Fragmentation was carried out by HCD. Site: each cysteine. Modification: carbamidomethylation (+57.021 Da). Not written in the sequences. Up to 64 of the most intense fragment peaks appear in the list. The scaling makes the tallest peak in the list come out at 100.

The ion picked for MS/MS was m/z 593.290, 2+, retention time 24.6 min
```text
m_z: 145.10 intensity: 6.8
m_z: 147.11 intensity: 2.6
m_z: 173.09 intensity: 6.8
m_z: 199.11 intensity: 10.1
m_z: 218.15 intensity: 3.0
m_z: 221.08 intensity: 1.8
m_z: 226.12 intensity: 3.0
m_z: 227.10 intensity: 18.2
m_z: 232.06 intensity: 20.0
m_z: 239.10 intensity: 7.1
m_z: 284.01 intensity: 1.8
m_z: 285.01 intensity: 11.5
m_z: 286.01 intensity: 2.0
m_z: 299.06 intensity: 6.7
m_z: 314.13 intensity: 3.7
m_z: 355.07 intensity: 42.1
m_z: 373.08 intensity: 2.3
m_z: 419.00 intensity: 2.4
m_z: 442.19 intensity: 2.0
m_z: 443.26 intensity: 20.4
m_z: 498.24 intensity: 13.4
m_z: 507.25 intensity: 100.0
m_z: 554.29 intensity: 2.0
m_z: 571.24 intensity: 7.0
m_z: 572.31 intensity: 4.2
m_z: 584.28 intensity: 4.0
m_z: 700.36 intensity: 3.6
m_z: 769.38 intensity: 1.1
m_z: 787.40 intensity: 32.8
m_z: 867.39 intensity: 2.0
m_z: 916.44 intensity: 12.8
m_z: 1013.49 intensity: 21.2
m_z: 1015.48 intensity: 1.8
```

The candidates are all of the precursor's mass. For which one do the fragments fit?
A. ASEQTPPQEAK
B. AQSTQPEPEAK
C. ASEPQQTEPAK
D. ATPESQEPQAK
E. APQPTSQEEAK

ATPESQEPQAK, listed as D. b and y ions matched to peaks: 3 for A, 2 for B, 2 for C, 9 for D and 2 for E.

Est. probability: 99%
Annotation:
507.25  y9^2
787.40  y7
1013.49  y9
443.26  y4
227.10  internal PE
498.24  y9-H2O^2
916.44  y8
199.11  internal TP
571.24  internal PESQE
173.09  b2
145.10  a2
584.28  parent-H2O^2
314.13  internal PES
700.36  y6
226.12  internal PQ
218.15  y2
147.11  y1
442.19  internal PESQ
554.29  y5-H2O
769.38  y7-H2O